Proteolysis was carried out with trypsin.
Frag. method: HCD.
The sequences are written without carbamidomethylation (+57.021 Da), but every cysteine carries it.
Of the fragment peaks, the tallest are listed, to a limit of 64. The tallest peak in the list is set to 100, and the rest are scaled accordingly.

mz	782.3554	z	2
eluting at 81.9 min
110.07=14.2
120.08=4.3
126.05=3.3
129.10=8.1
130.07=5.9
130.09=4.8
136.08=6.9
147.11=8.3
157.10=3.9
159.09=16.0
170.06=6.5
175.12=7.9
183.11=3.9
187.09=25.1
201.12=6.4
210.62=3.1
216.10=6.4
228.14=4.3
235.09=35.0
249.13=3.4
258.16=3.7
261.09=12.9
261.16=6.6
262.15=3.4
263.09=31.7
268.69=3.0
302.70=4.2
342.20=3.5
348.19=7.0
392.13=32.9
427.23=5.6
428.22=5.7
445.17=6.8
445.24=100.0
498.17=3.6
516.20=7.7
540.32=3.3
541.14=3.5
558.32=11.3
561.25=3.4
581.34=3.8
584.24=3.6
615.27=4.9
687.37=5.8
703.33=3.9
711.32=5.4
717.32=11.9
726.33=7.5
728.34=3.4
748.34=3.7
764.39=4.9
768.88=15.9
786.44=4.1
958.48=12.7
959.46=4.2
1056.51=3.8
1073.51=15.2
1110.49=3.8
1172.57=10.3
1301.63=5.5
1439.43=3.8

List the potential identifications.
#1 MMEVDGDVEIPSNK (0.99)

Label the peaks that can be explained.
{"445.24": "y4+", "235.09": "a2+", "392.13": "b3+", "263.09": "b2+", "1073.51": "y10+", "261.09": "internal-ME", "958.48": "y9+", "558.32": "y5+", "1172.57": "y11+", "147.11": "y1+", "129.10": "y1-H2O+", "348.19": "y3+", "261.16": "y2+", "687.37": "y6+", "428.22": "y4-NH3+", "427.23": "y4-H2O+", "1301.63": "y12+", "130.09": "y1-NH3+", "786.44": "y7+", "342.20": "internal-VEI", "540.32": "y5-H2O+"}

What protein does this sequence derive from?
F-box-like/WD repeat-containing protein TBL1XR1 (Tbl1xr1, Q8BHJ5), residues 148 to 161.